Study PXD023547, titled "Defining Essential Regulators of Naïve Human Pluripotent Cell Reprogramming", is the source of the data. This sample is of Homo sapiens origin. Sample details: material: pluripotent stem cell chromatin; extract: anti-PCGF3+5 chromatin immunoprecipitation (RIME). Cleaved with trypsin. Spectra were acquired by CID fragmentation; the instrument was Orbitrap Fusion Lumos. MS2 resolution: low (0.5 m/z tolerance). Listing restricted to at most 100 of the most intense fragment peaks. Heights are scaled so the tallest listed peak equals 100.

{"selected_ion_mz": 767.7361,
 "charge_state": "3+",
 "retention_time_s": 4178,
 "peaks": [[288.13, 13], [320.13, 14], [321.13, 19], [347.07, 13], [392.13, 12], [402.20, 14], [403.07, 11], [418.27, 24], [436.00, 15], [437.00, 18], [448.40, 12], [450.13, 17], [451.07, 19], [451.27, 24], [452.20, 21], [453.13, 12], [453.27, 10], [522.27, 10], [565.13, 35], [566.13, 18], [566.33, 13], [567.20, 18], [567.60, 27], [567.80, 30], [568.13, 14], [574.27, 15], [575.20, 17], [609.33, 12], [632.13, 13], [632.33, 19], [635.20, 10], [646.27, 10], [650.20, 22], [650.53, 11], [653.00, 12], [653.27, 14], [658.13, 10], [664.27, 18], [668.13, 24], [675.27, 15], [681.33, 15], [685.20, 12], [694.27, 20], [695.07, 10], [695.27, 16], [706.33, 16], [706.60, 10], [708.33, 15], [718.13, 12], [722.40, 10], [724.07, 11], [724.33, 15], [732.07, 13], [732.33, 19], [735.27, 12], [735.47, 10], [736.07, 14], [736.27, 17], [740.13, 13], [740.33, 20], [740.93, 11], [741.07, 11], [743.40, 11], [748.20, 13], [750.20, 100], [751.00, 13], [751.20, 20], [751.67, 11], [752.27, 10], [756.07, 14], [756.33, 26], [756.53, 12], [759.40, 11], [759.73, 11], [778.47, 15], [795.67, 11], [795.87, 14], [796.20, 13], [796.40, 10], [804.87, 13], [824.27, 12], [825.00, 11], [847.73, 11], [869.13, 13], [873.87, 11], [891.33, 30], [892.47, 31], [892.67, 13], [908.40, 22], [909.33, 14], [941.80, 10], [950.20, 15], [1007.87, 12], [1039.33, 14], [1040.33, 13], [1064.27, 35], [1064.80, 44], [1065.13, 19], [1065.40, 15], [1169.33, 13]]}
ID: [TMTpro]-IFVGGIK[Glutaryl]EDTEEYNLR
Chance of being right: 0.90
Modifications: a TMTpro tag on the N-terminus and glutarylation on K7 | Formula: C97[13C]7H162N22[15N]2O34 | Theoretical neutral mass: 2300.1861 Da | Error: +0.2 ppm | Share of listed intensity explained: 17% | Cleavages seen: 10 of 15 | Observed mass: 2300.186 Da
Fragment ions: 288.13: y2+, 402.20: y3+, 418.27: b1+, 565.13: y4+ or b2+, 567.80: b7++, 664.27: b3+, 694.27: y5+, 695.07: y5+ M+1, 778.47: b5+, 869.13: b12++ or y14++, 891.33: b6+, 1039.33: y8+, 1064.27: b15++